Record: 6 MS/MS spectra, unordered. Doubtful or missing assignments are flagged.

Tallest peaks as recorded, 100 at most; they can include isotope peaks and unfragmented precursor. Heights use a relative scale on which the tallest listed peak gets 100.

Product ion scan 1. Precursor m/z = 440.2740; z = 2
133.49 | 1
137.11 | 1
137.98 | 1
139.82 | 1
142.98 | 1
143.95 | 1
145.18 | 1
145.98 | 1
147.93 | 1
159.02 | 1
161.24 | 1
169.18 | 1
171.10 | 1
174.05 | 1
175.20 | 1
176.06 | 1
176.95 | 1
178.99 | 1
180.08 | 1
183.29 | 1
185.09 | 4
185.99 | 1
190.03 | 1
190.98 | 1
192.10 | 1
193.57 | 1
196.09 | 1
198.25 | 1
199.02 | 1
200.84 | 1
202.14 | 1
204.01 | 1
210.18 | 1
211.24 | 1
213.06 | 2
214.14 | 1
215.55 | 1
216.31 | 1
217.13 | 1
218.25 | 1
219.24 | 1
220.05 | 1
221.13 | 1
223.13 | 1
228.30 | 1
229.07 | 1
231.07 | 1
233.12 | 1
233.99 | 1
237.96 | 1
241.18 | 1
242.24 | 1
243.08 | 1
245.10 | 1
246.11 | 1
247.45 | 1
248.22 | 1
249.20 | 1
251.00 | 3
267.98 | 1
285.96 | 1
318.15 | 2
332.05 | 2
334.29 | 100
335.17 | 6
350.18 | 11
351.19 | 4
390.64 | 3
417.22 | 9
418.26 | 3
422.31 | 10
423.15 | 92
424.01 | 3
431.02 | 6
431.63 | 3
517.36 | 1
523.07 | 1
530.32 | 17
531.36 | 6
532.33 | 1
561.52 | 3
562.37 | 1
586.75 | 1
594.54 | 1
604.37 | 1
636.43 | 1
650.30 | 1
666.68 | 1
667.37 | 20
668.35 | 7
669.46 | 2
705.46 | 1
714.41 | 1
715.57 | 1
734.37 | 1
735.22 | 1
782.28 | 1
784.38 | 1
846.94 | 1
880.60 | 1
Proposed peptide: VIHLVE[Methyl]R
Confidence: 90%
Chemical formula: C40H70N12O10; Share of listed intensity explained: 54%
Peak labels: a2 at 185.09, b2 at 213.06, y5++ at 334.29, b3 at 350.18, b3 13C at 351.19, y6++ at 390.64, y3 at 417.22, y3 13C at 418.26, y4 at 530.32, y4 13C at 531.36, y5 at 667.37, y5 13C at 668.35

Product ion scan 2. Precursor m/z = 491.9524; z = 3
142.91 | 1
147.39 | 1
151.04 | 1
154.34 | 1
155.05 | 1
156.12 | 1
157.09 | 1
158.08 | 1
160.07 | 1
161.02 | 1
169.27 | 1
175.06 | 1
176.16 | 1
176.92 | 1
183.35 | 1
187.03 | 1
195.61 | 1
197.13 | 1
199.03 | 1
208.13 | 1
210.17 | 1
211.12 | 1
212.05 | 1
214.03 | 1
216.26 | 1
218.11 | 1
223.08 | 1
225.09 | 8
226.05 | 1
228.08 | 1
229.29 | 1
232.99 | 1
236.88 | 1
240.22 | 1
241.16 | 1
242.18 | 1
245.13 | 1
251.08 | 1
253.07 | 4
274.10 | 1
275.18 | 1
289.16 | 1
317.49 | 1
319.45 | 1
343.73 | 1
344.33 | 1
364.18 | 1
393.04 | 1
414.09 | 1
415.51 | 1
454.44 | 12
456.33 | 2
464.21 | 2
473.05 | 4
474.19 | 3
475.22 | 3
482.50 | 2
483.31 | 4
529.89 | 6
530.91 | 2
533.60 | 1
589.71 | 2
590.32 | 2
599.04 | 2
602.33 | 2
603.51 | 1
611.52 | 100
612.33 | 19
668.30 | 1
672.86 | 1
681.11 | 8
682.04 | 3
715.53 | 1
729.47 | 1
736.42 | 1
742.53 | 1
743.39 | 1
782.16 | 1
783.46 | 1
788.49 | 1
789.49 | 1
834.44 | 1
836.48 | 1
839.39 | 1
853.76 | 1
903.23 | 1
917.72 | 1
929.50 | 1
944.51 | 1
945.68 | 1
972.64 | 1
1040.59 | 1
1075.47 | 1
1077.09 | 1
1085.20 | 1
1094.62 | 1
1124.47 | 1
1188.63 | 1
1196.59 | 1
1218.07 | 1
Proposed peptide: none found

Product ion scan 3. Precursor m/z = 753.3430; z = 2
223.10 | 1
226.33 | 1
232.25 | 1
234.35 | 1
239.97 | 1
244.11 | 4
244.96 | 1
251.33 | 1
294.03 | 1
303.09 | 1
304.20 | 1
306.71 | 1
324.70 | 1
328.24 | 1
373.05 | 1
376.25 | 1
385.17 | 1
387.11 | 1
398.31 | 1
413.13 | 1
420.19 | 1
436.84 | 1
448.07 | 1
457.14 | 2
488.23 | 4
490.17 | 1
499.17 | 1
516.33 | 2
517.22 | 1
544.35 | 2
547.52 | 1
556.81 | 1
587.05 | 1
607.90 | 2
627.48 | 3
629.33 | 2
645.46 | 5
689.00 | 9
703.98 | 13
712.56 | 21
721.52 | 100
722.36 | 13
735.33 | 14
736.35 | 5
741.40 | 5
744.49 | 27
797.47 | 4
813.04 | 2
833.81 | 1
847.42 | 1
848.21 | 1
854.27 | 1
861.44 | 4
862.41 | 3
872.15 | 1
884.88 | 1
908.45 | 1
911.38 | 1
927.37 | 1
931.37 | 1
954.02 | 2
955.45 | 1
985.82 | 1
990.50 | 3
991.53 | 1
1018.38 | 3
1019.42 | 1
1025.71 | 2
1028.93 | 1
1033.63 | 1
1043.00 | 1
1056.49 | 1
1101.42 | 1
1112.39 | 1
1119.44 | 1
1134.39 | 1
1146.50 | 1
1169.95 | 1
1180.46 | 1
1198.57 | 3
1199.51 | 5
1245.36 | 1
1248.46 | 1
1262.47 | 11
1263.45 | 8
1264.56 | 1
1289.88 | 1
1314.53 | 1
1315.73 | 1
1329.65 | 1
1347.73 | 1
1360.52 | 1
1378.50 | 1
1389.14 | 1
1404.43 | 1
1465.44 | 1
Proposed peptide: ERTEEPM[Oxidation]ETE[Methyl]PK
Confidence: 85%
Chemical formula: C61H100N16O26S; Share of listed intensity explained: 23%
Peak labels: y2 at 244.11, b4 at 516.33, b4 13C at 517.22, b5-H2O at 627.48, b5 at 645.46, y11++ at 689.00, precursor-H2O++ at 744.49, b8 at 1018.38, b8 13C at 1019.42, b10 at 1262.47, b10 13C at 1263.45

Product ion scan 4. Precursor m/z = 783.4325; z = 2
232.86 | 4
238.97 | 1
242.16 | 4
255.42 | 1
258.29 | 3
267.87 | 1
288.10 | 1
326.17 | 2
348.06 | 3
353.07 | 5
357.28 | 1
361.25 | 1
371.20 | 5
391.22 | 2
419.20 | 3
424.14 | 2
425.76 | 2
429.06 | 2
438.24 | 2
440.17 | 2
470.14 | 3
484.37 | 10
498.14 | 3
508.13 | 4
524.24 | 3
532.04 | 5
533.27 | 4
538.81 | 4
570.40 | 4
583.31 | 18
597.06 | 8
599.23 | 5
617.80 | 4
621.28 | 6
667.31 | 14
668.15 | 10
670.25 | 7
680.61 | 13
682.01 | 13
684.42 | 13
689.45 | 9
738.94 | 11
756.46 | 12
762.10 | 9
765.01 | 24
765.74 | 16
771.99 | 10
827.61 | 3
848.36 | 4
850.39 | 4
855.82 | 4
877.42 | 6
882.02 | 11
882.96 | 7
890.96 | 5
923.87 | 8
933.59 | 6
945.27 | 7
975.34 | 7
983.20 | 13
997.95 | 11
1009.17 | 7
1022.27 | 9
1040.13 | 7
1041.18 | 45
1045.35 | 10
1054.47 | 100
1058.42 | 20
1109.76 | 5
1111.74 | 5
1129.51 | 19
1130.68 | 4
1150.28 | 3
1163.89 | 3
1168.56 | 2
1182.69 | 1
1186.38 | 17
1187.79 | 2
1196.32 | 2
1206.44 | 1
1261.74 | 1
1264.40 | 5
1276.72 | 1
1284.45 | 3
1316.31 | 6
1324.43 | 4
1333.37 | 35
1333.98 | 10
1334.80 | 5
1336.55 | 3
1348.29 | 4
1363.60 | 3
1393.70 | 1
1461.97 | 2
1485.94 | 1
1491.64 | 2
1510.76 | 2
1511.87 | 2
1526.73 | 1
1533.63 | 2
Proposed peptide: LKEIVTNFLAGFE[Methyl]A
Confidence: 90%
Chemical formula: C74H116N16O21; Share of listed intensity explained: 32%
Peak labels: y2 at 232.86, b2 at 242.16, b3-H2O at 353.07, b3 at 371.20, b4 at 484.37, y5 at 508.13, b5 at 583.31, y6 at 621.28, b6-NH3 at 667.31, b6 at 684.42, b13++ at 738.94, y8 at 882.02, y8 13C at 882.96, b8 at 945.27, y9 at 983.20, b9 at 1058.42, b10 at 1129.51, b10 13C at 1130.68, b11-H2O at 1168.56, b11 at 1186.38, y12 at 1324.43, b12 at 1333.37

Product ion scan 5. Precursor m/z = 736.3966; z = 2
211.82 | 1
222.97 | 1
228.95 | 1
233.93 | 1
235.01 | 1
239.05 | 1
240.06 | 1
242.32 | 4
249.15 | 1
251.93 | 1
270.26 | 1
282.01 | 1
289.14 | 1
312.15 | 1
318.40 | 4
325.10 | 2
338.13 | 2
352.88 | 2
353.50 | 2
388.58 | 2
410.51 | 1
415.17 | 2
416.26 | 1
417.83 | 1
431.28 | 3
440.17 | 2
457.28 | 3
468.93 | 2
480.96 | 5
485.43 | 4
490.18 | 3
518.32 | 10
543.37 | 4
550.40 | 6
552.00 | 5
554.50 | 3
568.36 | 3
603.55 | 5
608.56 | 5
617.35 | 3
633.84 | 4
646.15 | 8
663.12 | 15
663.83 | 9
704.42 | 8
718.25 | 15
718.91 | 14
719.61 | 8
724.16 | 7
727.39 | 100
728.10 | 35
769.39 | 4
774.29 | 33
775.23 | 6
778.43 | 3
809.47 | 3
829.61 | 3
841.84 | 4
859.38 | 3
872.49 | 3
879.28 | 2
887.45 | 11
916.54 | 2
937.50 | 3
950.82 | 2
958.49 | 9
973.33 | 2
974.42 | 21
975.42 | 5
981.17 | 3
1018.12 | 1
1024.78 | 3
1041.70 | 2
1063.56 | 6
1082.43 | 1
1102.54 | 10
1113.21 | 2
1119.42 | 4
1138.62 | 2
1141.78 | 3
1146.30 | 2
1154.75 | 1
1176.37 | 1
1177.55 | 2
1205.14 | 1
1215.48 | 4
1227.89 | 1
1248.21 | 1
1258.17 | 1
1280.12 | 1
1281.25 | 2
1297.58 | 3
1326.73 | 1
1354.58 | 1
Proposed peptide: QQIQSIQQSIE[Methyl]R
Confidence: 90%
Chemical formula: C61H106N20O22; Share of listed intensity explained: 46%
Peak labels: y3 at 431.28, y4 at 518.32, b5-NH3 at 568.36, y5 at 646.15, y11-H2O++ or y11-NH3++ at 663.83, precursor-H2O++ at 727.39, y6 at 774.29, y6 13C at 775.23, b7-NH3 at 809.47, y7 at 887.45, b8-NH3 at 937.50, y8 at 974.42, y8 13C at 975.42, y9 at 1102.54, y10 at 1215.48, b11 at 1297.58

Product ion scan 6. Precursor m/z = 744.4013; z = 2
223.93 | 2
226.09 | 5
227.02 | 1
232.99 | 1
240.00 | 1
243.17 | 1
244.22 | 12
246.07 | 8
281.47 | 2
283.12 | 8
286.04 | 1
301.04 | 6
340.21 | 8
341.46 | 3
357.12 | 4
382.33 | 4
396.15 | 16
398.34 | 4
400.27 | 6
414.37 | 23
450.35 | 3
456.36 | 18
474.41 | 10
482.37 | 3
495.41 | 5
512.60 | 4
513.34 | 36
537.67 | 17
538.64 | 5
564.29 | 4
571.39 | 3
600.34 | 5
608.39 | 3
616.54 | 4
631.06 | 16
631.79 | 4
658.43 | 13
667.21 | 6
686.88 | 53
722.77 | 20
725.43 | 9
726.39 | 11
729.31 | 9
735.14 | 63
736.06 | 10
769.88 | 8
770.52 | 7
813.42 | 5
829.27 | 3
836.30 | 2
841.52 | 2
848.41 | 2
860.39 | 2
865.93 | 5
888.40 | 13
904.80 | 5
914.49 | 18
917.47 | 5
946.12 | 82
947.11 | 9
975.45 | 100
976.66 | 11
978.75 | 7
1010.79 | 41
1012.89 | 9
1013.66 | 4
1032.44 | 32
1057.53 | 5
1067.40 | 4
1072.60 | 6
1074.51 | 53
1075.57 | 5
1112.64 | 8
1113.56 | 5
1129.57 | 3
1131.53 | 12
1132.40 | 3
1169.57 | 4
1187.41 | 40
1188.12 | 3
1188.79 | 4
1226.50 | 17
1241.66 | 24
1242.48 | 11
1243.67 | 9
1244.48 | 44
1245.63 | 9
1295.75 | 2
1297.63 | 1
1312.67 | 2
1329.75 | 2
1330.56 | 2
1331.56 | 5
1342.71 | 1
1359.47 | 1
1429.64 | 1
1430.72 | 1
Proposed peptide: DGKLVSE[Methyl]SSDVLPK
Confidence: 90%
Chemical formula: C64H110N16O24; Share of listed intensity explained: 60%
Peak labels: y2-H2O at 226.09, y2 at 244.22, b3-H2O at 283.12, b3 at 301.04, y3-NH3 at 340.21, y3 at 357.12, b4-H2O at 396.15, b4 at 414.37, y4 at 456.36, b5-H2O at 495.41, b5 at 513.34, y10++ at 537.67, y5 at 571.39, b6 at 600.34, y6 at 658.43, y13++ at 686.88, b7-H2O at 725.43, b7-NH3 at 726.39, precursor-H2O++ at 735.14, b8-NH3 at 813.42, y8 at 888.40, b9 at 917.47, y9 at 975.45, b10 at 1032.44, y10-NH3 at 1057.53, y10 at 1074.51, y10 13C at 1075.57, b11 at 1131.53, b11 13C at 1132.40, y11-H2O at 1169.57, y11 at 1187.41, b12-H2O at 1226.50, b12 at 1244.48, b12 13C at 1245.63

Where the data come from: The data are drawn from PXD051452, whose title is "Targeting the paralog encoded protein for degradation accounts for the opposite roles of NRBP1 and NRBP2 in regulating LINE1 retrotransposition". Sample organism: Homo sapiens. CHAPS lysis, anti-NRBP1/2 or IgG immunoprecipitation on Protein G Dynabeads, 4–12% Bis-Tris gel, in-gel trypsin digestion; nanoLC C18 on LTQ Orbitrap XL (TOP5) or Orbitrap Elite (TOP25), data-dependent acquisition. Enzymatic digestion was performed using trypsin. Fragment masses are of low resolution, good to about 0.5 m/z.